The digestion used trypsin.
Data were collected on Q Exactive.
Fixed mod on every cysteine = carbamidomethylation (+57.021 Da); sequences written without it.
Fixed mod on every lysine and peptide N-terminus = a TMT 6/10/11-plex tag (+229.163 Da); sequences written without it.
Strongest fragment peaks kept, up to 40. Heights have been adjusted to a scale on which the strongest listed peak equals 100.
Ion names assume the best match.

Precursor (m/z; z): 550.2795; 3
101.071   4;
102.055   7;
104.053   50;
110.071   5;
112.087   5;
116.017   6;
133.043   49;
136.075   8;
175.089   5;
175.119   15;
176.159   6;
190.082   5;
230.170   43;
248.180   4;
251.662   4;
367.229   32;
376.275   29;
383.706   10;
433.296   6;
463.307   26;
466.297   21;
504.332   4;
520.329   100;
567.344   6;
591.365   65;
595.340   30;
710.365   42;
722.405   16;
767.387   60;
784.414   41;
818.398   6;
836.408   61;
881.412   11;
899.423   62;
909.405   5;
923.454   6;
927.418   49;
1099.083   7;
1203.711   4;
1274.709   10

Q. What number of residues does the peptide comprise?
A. The peptide is 11 residues long.

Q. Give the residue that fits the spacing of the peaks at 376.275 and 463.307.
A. Peak-to-peak difference 87.032; matches serine (S), residue mass 87.032.

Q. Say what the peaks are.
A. y1 at 376.275; y2 at 463.307; y3 at 520.329; y4 at 591.365; y5 at 722.405; b1 at 367.229; b2 at 466.297; b3 at 595.340; b4 at 710.365; b5 at 767.387; b6 at 927.418; y3-H2O^2 at 251.662; b6-H2O at 909.405; a3 at 567.344; a6 at 899.423; immonium E at 102.055; immonium M at 104.053; immonium H at 110.071; immonium C(cam) at 133.043; intact tag at 230.170

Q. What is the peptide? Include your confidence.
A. HVEDGCMAGSK
How sure: 0.99

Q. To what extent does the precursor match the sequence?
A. The m/z calculates to 550.2778, so the error is +3.2 ppm.

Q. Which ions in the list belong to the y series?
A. y1, y2, y3, y4 and y5.

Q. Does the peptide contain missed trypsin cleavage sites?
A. Zero missed sites.